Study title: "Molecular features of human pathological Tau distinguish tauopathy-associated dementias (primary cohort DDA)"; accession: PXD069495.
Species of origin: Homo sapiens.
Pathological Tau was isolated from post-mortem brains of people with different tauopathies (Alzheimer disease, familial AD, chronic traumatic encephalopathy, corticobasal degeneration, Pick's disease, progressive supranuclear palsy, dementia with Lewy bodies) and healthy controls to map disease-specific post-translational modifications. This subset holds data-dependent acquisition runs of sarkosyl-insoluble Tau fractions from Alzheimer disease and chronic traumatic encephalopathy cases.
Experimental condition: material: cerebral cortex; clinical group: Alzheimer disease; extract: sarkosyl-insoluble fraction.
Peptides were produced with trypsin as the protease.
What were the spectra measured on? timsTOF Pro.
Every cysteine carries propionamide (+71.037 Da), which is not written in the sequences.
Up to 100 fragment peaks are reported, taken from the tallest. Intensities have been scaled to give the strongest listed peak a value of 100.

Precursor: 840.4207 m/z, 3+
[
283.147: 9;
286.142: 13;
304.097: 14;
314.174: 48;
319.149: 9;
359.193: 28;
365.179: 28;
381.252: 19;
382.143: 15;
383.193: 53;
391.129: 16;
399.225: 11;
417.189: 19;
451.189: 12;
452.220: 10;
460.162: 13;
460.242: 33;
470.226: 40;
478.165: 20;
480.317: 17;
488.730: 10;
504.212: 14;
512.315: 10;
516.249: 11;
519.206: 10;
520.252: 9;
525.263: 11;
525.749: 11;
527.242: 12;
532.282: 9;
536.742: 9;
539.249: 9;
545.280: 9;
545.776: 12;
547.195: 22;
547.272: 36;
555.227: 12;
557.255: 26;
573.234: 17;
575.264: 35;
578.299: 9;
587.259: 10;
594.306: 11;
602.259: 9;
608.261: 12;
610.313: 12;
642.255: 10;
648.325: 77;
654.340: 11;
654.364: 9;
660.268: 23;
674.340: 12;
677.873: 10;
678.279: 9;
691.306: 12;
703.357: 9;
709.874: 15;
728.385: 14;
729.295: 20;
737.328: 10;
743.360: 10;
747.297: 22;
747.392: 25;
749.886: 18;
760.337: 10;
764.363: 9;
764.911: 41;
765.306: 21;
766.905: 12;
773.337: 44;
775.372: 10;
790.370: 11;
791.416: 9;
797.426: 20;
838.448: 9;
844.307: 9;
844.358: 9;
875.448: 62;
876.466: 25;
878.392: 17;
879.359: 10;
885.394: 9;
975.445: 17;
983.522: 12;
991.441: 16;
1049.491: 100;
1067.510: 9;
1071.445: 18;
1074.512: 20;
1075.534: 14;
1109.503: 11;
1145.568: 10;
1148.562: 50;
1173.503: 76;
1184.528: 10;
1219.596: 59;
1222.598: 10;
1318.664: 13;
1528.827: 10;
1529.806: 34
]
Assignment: [Acetyl]-AISSSSCELPLVAVCQVTSTPDK
Estimated confidence: secure, 99%
Intensity explained: 46%
Cleavages seen: 13 of 22
Source protein: Deaminated glutathione amidase (NIT1, Q86X76)
Location: 38-60
Protein's organism: Homo sapiens
Peak annotations: {"y3": 359.193, "y4": 460.242, "y5": 547.272, "y6": 648.325, "y7": 747.392, "y8": 875.448, "y9": 1049.491, "y10": 1148.562, "y11": 1219.596, "y11 2+": 610.313, "y12": 1318.664, "y14": 1528.827, "y14 2+": 764.911, "b3": 314.174, "b6": 575.264, "b9": 991.441, "y9-H2O 2+": 516.249, "b4-H2O": 383.193, "b5-H2O": 470.226, "b6-H2O": 557.255, "internal-STP": 286.142, "internal-CE": 304.097, "internal-PLVA": 381.252, "internal-SCE": 391.129, "internal-SSCE": 478.165, "internal-PLVAV": 480.317, "internal-SCEL": 504.212, "internal-PLVAVC": 654.364}